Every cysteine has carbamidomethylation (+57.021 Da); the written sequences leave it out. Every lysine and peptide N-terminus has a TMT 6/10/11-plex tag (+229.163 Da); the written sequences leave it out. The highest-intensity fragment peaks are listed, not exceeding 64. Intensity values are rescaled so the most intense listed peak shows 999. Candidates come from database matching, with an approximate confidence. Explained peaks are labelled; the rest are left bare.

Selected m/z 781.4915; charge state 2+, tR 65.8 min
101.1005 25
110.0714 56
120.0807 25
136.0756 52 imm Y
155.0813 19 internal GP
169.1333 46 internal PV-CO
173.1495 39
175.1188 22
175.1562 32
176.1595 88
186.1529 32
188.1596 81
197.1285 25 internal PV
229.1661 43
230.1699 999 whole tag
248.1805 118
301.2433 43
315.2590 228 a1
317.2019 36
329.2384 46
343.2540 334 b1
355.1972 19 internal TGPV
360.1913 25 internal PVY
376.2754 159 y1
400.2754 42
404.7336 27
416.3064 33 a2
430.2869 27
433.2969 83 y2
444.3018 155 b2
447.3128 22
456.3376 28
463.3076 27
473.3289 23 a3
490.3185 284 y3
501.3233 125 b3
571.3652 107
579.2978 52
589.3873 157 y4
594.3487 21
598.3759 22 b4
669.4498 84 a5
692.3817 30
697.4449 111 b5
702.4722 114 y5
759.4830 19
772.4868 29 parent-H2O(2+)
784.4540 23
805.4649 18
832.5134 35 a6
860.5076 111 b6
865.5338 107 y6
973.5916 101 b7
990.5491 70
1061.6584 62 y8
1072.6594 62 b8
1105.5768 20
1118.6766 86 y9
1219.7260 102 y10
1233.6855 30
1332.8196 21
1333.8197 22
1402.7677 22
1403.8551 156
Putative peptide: LTGPVYLVGGK
ID confidence: 0.99
Chemical formula: C68[13C]8H126N14[15N]2O18 | Matched intensity: 72% | Backbone bonds with an ion: 10 of 10 | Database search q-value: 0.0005

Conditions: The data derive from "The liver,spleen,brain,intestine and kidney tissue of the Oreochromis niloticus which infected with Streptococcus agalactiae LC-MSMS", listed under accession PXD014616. Sample species: Oreochromis niloticus niloticus. The sample: fraction: 10. Enzyme: trypsin. Instrument and fragmentation method: Q Exactive, HCD.